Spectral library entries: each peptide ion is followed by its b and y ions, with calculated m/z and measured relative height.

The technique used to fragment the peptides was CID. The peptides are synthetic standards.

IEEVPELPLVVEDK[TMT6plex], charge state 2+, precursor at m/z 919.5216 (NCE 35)
372.177	0.17 b3+
376.276	0.17 y1+
471.245	0.17 b4+
491.303	0.07 y2+
514.813	0.03 y7++
568.298	0.03 b5+
571.355	0.02 y8++
620.345	0.12 y3+
684.403	1.00 y10++
697.340	0.11 b6+
719.414	0.21 y4+
733.937	0.10 y11++
798.458	0.06 y12++
810.424	0.35 b7+
818.482	0.12 y5+
862.980	0.05 y13++
907.477	0.04 b8+
931.566	0.01 y6+
1020.561	0.02 b9+
1028.619	0.79 y7+
1119.630	0.08 b10+
1141.703	0.05 y8+
1218.698	0.07 b11+
1270.746	0.05 y9+
1347.741	0.03 b12+
1367.798	0.89 y10+
1462.768	0.03 b13+
1466.867	0.01 y11+
1595.909	0.01 y12+

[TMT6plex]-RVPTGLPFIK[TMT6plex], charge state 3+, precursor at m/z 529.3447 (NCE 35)
188.642	0.01 y1++
193.639	0.02 b1++
243.174	0.02 b2++
245.184	0.21 y2++
318.718	0.02 y3++
342.224	0.03 b4++
367.244	0.72 y4++
370.734	0.35 b5++
376.276	0.51 y1+
386.271	0.07 b1+
423.786	0.03 y5++
427.276	0.65 b6++
452.297	0.01 y6++
475.803	0.50 b7++
485.340	0.06 b2+
489.360	1.00 y2+
502.821	0.01 y7++
549.337	0.31 b8++
551.347	0.02 y8++
600.881	0.03 y9++
605.879	0.09 b9++
636.428	0.41 y3+
683.440	0.02 b4+
733.481	0.78 y4+
740.462	0.12 b5+
846.565	0.04 y5+
853.546	0.67 b6+
903.586	0.04 y6+
1097.667	0.04 b8+
1101.687	0.01 y8+
1210.751	0.01 b9+

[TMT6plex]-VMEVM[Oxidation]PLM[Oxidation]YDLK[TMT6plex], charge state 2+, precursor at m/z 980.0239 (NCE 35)
329.239	0.12 b1+
376.276	0.17 y1+
460.279	0.10 b2+
489.360	1.00 y2+
514.288	0.01 y6++
562.815	0.03 y7++
589.322	0.34 b3+
604.387	0.10 y3+
636.332	0.03 y8++
688.390	0.39 b4+
767.450	0.14 y4+
815.908	0.04 y11++
835.426	0.58 b5+
914.485	0.07 y5+
932.478	0.01 b6+
1027.570	0.03 y6+
1045.562	0.08 b7+
1124.622	0.59 y7+
1192.598	0.07 b8+
1271.658	0.13 y8+
1355.661	0.07 b9+
1370.726	0.09 y9+
1470.688	0.44 b10+
1499.769	0.03 y10+
1583.772	0.08 b11+
1630.809	0.11 y11+

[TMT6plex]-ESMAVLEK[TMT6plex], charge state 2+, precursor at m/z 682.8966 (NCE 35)
359.213	0.52 b1+
376.276	0.87 y1+
446.245	0.34 b2+
460.278	0.03 y6++
505.318	0.58 y2+
577.285	0.47 b3+
618.402	0.99 y3+
648.322	0.77 b4+
717.471	0.62 y4+
747.391	1.00 b5+
788.508	0.65 y5+
860.475	0.63 b6+
919.548	0.33 y6+
989.518	0.88 b7+
1006.580	0.93 y7+

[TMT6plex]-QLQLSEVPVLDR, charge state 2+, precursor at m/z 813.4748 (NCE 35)
290.146	0.01 y2+
358.229	0.34 b1+
403.230	0.03 y3+
471.313	0.22 b2+
502.298	0.01 y4+
599.371	0.82 b3+
698.420	0.48 y6+
712.456	0.28 b4+
827.462	0.07 y7+
914.494	0.35 y8+
928.530	0.57 b6+
1027.599	1.00 b7+
1124.651	0.01 b8+
1155.637	0.25 y10+
1223.720	0.08 b9+
1268.721	0.37 y11+
1336.804	0.03 b10+
1451.831	0.32 b11+

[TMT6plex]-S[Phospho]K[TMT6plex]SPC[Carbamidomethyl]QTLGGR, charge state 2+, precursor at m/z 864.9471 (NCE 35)
289.162	0.08 y3+
396.195	0.01 y7++
397.169	0.11 b1+
402.246	0.12 y4+
488.237	0.04 y9++
503.294	0.11 y5+
613.804	0.10 b6++
631.352	0.17 y6+
664.328	0.07 b7++
666.866	0.66 y10++
720.870	0.07 b8++
749.380	0.51 b9++
754.426	0.06 b2+
777.891	0.20 b10++
791.383	0.16 y7+
841.458	0.24 b3+
888.436	1.00 y8+
938.511	0.05 b4+
975.468	0.30 y9+
1226.600	0.08 b6+
1332.726	0.20 y10+
1440.732	0.06 b8+
1497.754	0.02 b9+
1554.775	0.08 b10+

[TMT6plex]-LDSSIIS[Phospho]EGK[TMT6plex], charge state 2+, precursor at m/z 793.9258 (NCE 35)
376.276	0.03 y1+
458.281	0.02 b2+
562.340	0.02 y3+
729.338	0.01 y4+
745.429	1.00 b5+
1025.512	0.01 b7+
1211.576	0.01 b9+

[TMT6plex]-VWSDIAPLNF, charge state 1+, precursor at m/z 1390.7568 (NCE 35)
490.266	0.03 y4+
515.318	0.04 b2+
561.303	0.01 y5+
602.350	0.06 b3+
717.377	0.61 b4+
830.461	0.45 b5+
901.498	1.00 b6+
998.551	0.10 b7+
1062.526	0.05 y9+
1111.635	0.14 b8+
1225.678	0.52 b9+